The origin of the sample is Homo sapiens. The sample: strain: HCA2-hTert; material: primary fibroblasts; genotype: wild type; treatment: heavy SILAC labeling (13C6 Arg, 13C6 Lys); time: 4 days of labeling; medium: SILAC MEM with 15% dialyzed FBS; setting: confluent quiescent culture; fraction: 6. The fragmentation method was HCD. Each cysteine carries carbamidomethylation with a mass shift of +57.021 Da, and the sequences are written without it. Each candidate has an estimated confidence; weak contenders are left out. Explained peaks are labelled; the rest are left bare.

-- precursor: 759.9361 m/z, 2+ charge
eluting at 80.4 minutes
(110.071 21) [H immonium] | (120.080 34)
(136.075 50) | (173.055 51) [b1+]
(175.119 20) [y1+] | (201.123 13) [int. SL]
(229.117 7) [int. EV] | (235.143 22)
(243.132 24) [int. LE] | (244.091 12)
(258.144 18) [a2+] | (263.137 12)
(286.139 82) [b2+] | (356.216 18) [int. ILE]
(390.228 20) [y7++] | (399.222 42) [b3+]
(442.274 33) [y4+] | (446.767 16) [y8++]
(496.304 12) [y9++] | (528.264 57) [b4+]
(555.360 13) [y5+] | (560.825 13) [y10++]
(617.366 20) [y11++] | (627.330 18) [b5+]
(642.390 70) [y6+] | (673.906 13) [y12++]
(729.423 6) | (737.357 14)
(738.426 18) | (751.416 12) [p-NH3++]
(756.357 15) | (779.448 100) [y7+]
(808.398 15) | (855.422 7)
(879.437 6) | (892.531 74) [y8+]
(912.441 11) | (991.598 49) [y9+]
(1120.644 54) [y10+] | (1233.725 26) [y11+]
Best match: [+43.0058]-EILEVLHSLPAVR
Confidence: 0.99
Runners-up: none in contention
Modified residues: carbamylation on the N-terminus | Molecular formula: C68H115N19O20 | Theoretical neutral mass: 1517.8566 Da | Mass error: +0.7 ppm | Matched intensity: 80% | Cleavages seen: 10 of 12 | Taxon: Homo sapiens | Residues whose order the peaks leave open: P10-V12